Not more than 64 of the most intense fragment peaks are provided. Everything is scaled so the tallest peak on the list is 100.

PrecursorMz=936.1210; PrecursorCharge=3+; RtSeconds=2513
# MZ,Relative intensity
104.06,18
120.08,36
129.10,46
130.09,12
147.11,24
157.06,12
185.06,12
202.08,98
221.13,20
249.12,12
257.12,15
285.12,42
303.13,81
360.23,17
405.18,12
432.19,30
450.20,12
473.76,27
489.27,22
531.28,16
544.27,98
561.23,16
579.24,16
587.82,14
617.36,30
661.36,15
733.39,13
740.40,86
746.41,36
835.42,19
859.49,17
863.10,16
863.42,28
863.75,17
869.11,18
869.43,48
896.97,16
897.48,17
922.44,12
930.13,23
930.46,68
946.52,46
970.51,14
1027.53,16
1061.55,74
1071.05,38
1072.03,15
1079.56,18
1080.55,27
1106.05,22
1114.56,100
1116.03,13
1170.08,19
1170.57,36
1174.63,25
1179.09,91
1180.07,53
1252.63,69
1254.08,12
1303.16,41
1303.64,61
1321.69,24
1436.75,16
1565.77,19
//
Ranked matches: {"SNTFESSNFKVEDFLDSLEKENVK": "99%"}
Mods: none
Theoretical neutral mass: 2805.3345 Da
Precursor mass error: +2.4 ppm
Cleavages seen: 19 of 23
Measured neutral mass: 2805.341 Da
Stretches of unproven order: S1-N2, K10-V11, E12-D13, N22-V23
Assignments:
mz,ion
120.08,imm. F
129.10,y1-H2O
130.09,y1-NH3
147.11,y1
185.06,b2-NH3
202.08,b2
221.13,int TF-CO
249.12,int TF
285.12,b3-H2O
303.13,b3
360.23,y3
432.19,b4-H2O
450.20,b4
473.76,y8(2+)
489.27,y4
531.28,y9(2+)
561.23,b5-H2O
579.24,b5
587.82,y10(2+)
617.36,y5
661.36,y11(2+)
746.41,y6
859.49,y7
896.97,y15(2+)
930.13,p-H2O(3+)
930.46,p-H2O(3+) iso1
946.52,y8
970.51,y16(2+)
1027.53,y17(2+)
1061.55,y9
1071.05,y18(2+)
1106.05,y19-NH3(2+)
1114.56,y19(2+)
1170.08,y20-H2O(2+)
1170.57,y20-NH3(2+)
1174.63,y10
1179.09,y20(2+)
1252.63,y21(2+)
1321.69,y11
1565.77,y13

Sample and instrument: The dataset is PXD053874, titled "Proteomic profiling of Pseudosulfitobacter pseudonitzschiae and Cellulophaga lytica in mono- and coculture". The study covers Cellulophaga lytica and Pseudosulfitobacter pseudonitzschiae. Recorded for this sample: material: cells from agar colonies; medium: RMAR agar (1.2% agar). The digest was prepared with trypsin. Acquisition details: instrument Orbitrap Exploris 480, fragmentation HCD.